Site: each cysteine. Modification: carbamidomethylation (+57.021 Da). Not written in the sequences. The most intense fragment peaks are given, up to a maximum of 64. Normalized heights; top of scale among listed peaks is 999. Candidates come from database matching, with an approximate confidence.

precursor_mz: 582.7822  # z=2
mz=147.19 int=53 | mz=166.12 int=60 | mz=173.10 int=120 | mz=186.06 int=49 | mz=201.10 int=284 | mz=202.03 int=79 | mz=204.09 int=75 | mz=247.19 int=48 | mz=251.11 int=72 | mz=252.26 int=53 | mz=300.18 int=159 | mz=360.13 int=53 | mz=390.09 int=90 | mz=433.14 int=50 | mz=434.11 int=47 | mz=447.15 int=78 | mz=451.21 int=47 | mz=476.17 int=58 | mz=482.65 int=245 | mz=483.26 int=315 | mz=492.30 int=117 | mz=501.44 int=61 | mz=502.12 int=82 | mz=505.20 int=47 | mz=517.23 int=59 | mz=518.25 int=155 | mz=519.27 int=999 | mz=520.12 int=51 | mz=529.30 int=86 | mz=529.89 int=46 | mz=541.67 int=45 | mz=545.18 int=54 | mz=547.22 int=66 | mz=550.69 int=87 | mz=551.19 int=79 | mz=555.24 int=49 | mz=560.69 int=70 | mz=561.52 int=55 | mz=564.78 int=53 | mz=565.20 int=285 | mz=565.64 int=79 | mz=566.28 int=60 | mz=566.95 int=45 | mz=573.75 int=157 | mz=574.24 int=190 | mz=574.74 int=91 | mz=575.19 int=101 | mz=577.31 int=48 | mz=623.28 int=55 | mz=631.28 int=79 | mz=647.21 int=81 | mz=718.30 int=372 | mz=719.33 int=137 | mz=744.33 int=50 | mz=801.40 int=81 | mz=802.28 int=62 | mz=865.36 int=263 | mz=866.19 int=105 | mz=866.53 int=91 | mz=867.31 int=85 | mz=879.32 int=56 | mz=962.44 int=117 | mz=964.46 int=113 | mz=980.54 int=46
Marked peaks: y1 at 147.19, y3 at 390.09, y4 at 518.25, y5 at 631.28, y6 at 718.30, y7 at 865.36, y7++ at 433.14, y8 at 964.46, y8++ at 482.65, y9++ at 547.22, b2 at 201.10, b3 at 300.18, b4 at 447.15, b6 at 647.21, a2 at 173.10, precursor-H2O++ at 573.75, y6 iso1 at 719.33, y7 iso1 at 866.19
Suggested sequence: AEVM(+15.99)SLQNEK
Match confidence: very high
Chemical formula: C47H81N13O19S
Precursor mass error: +0.5 ppm
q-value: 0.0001
Observed mass: 1163.550 Da
Residues the ladder does not order: N8-E9

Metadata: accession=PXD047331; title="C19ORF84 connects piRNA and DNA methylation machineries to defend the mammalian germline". The sample is from Mus musculus. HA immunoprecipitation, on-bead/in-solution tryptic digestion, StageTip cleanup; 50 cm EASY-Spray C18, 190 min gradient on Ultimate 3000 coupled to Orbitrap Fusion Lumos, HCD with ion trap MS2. Digest: trypsin. Instrument used: Orbitrap Fusion Lumos. Fragmentation used: HCD. Fragment masses are of low resolution, good to about 0.5 m/z.